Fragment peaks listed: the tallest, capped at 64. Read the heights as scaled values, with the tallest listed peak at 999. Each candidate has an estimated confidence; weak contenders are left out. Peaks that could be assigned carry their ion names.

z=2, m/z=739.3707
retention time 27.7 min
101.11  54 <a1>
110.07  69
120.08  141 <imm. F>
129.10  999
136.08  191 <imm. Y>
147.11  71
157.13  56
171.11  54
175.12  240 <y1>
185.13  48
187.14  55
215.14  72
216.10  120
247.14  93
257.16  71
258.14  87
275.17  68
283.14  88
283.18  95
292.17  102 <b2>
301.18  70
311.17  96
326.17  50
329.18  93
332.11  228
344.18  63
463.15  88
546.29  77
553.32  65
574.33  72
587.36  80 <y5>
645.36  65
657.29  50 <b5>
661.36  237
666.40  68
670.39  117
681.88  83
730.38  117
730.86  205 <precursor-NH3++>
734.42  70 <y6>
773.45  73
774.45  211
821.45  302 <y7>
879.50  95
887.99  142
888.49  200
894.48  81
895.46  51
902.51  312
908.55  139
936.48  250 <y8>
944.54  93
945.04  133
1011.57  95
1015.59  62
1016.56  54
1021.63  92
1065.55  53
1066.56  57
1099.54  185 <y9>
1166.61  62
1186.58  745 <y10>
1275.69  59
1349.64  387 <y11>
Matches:
- KYSYDSFALVER (secure, 99%)
Modifications: none
Theoretical neutral mass: 1476.7249 Da
Error: +1.3 ppm
Intensity explained: 34%
Cleavages seen: 8 of 11
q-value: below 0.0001
Protein's organism: Akkermansia muciniphila
Order not fixed by the main ion series: A8-E11

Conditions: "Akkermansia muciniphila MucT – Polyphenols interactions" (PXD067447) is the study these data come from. Taxonomy: Akkermansia muciniphila ATCC BAA-835. The protease here was trypsin. Precursors were fragmented using HCD; instrument: Orbitrap Exploris 480.